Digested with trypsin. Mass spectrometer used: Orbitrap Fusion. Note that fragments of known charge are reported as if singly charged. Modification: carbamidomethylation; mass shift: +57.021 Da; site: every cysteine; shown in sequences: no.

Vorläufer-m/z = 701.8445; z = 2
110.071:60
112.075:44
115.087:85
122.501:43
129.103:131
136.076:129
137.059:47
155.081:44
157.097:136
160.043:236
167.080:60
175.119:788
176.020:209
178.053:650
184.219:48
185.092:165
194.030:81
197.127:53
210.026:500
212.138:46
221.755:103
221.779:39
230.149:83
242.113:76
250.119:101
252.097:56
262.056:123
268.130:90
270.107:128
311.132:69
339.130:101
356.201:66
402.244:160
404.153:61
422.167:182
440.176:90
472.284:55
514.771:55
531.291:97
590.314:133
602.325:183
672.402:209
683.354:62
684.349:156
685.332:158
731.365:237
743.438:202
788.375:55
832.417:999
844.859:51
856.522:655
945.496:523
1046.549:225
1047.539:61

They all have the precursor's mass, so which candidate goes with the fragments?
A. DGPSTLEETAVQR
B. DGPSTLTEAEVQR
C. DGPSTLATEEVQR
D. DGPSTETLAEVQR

B
The b and y ion matches total 6 for A, 9 for B, 7 for C and 7 for D.

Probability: 99%
Peak assignments: {"155.08": "int. GP", "157.10": "int. PS-28", "167.08": "int. PS-18", "175.12": "y1", "185.09": "int. PS", "242.11": "a3", "252.10": "b3-18", "270.11": "b3", "339.13": "b4-18", "402.24": "y3", "440.18": "b5-18", "514.77": "y9-18^2", "531.29": "y4", "602.33": "y5", "731.37": "y6", "832.42": "y7", "945.50": "y8", "1046.55": "y9"}